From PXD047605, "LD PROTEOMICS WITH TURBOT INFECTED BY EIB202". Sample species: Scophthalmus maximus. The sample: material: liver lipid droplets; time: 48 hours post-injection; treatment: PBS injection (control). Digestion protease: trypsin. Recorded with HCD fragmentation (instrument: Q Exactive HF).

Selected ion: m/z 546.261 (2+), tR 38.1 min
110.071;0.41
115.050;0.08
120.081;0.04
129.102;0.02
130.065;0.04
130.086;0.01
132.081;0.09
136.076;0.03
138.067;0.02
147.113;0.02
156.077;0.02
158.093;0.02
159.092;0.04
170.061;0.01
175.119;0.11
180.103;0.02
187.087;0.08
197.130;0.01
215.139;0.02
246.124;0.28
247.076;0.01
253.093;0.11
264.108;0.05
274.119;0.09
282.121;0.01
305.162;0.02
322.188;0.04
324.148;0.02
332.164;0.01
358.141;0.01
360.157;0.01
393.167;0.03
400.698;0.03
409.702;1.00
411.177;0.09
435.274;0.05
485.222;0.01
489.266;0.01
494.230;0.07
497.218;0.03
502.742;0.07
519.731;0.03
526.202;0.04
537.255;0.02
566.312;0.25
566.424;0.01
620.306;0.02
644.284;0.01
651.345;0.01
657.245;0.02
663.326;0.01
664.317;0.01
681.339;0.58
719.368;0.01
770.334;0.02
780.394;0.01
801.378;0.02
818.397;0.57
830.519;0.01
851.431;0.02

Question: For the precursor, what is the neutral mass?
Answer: 1090.507 Da, obtained as 2 × (m/z − 1.00728).

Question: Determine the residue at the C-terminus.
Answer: It is arginine (R).

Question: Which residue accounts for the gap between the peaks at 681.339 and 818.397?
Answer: The spacing comes out at 137.058. That corresponds to histidine (H), residue mass 137.059.

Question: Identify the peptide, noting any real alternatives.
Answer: SWHDMLFR 0.99

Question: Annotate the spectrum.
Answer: 110.071 (imm H), 120.081 (imm F), 158.093 (y1-NH3), 159.092 (imm W), 175.119 (y1), 246.124 (a2), 247.076 (internal DM), 253.093 (internal HD), 274.119 (b2), 305.162 (y2-NH3), 322.188 (y2), 324.148 (internal WH), 332.164 (y5-H2O++), 360.157 (internal DML), 393.167 (b3-H2O), 400.698 (y6-H2O++), 409.702 (y6++), 411.177 (b3), 435.274 (y3), 494.230 (y7-NH3++), 497.218 (internal HDML), 502.742 (y7++), 526.202 (b4), 537.255 (prec-H2O++), 566.312 (y4), 657.245 (b5), 663.326 (y5-H2O), 664.317 (y5-NH3), 681.339 (y5), 770.334 (b6), 801.378 (y6-NH3), 818.397 (y6)